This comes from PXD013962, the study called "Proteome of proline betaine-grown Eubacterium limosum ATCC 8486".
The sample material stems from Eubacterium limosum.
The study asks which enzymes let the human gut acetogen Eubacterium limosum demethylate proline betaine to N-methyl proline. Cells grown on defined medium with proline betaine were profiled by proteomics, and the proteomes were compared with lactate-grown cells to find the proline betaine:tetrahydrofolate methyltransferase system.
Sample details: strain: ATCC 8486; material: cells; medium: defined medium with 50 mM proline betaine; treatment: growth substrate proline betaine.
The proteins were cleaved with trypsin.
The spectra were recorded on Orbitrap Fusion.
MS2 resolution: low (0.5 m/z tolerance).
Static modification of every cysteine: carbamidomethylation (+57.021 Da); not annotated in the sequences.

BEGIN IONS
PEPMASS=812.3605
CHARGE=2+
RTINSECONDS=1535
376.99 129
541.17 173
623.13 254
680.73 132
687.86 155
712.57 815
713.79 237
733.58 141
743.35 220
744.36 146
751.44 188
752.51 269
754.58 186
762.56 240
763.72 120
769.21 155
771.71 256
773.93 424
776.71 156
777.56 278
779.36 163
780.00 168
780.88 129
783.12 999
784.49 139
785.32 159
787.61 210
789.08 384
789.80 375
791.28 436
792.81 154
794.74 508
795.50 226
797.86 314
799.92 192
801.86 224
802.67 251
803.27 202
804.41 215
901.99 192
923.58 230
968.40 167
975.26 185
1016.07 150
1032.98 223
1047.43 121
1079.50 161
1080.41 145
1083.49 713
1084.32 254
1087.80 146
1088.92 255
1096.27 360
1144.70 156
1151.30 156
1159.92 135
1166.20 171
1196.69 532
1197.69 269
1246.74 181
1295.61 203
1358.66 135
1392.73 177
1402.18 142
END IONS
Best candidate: AEQVIDESDEEFGR
Match confidence: 99%
Mods: none
Theoretical neutral mass: 1622.7060 Da
Error: +0.3 ppm
Precursor neutral mass: 1622.706 Da
Residues the ladder does not order: A1-E2, D9-F12, G13-R14
Identified fragments: 712.57 [y12 2+], 752.51 [y6], 785.32 [b7], 968.40 [y8], 1083.49 [y9], 1084.32 [y9 M+1], 1196.69 [y10], 1197.69 [y10 M+1], 1295.61 [y11], 1392.73 [b12]